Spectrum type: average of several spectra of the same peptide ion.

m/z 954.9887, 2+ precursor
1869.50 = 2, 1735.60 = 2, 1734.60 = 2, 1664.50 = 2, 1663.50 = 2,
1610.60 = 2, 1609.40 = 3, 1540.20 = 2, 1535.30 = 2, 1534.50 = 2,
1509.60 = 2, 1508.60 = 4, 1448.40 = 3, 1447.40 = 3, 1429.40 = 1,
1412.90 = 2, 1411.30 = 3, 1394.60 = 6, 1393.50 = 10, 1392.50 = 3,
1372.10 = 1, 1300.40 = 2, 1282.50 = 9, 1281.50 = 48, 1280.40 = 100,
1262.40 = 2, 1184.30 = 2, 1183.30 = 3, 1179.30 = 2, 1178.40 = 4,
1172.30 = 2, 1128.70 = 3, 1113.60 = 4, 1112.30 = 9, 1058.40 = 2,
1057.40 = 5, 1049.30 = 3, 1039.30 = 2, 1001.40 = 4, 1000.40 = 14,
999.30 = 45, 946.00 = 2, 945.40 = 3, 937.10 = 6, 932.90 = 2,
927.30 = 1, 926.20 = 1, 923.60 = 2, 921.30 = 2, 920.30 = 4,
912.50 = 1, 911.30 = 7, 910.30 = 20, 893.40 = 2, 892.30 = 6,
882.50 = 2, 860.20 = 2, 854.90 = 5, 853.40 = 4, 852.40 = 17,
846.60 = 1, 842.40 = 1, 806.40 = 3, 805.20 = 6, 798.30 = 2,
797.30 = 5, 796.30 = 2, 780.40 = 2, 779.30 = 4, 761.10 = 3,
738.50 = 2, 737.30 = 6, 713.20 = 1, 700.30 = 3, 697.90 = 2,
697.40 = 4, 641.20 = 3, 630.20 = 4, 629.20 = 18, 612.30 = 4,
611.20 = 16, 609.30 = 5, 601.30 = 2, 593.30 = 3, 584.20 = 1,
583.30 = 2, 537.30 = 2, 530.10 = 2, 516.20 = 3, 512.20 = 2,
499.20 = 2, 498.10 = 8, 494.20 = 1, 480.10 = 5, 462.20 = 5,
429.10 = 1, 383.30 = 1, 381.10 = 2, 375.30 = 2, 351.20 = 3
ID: SLVTDLPAIFDQFSEAR
Confidence: very high
Runners-up: none
Monoisotopic mass: 1907.9629 Da | Bonds covered: 14 of 16 | Order not fixed by the main ion series: S1-L2, V3-T4
Ions assigned: 462.20 y4 | 609.30 y5 | 737.30 y6 | 852.40 y7 | 999.30 y8 | 1112.30 y9 | 1183.30 y10 | 1280.40 y11 | 1393.50 y12 | 697.40 y12++ | 1508.60 y13 | 854.90 y15++ | 516.20 b5 | 629.20 b6 | 797.30 b8 | 910.30 b9 | 1057.40 b10 | 1172.30 b11 | 1300.40 b12 | 1534.50 b14 | 1663.50 b15 | 1734.60 b16 | 498.10 b5-H2O | 611.20 b6-H2O | 779.30 b8-H2O | 892.30 b9-H2O | 1039.30 b10-H2O | 601.30 a6 | 499.20 b5-H2O isotope | 612.30 b6-H2O isotope | 630.20 b6 isotope | 780.40 b8-H2O isotope | 798.30 b8 isotope | 853.40 y7 isotope | 893.40 b9-H2O isotope | 1000.40 y8 isotope | 1058.40 b10 isotope | 1184.30 y10 isotope | 1281.50 y11 isotope | 1394.60 y12 isotope | 1509.60 y13 isotope | 1535.30 b14 isotope | 1664.50 b15 isotope | 1735.60 b16 isotope

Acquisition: Sample origin: Escherichia coli. Method used for fragmentation: CID. Fragment tolerance: 0.5 m/z.